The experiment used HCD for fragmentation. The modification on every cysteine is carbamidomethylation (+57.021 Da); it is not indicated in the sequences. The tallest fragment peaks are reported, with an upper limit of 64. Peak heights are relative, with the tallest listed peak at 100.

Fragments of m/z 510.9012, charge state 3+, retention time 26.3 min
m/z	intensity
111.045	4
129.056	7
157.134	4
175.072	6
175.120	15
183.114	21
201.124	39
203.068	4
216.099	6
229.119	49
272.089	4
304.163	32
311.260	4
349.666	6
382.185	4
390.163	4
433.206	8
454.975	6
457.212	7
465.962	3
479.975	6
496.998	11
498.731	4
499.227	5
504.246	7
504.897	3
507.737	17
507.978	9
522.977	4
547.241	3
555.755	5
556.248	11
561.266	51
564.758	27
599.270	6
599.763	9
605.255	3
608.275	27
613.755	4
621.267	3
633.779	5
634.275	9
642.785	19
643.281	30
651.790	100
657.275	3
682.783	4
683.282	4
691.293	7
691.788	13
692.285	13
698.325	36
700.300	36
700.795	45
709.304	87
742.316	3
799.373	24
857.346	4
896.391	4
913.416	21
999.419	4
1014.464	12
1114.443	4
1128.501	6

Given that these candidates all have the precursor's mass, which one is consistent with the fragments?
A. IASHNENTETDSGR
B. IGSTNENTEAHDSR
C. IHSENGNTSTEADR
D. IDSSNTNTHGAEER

D. Matched b and y ions by option: 3 for A, 2 for B, 3 for C and 18 for D.

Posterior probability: 99%
Ion assignments:
internal SS 175.072
y1 175.120
a2 201.124
internal DS 203.068
internal NT 216.099
b2 229.119
y2 304.163
y6^2 349.666
internal SSNT 390.163
y3 433.206
y8^2 457.212
y9-H2O^2 498.731
y9-NH3^2 499.227
y4 504.246
precursor-H2O^3 504.897
y9^2 507.737
y10-H2O^2 555.755
y10-NH3^2 556.248
y5 561.266
y10^2 564.758
y11-H2O^2 599.270
y11-NH3^2 599.763
y11^2 608.275
y12-H2O^2 642.785
y12-NH3^2 643.281
y12^2 651.790
y6 698.325
y13-H2O^2 700.300
y13-NH3^2 700.795
y13^2 709.304
y7 799.373
y8-NH3 896.391
y8 913.416
y9 1014.464
y10 1128.501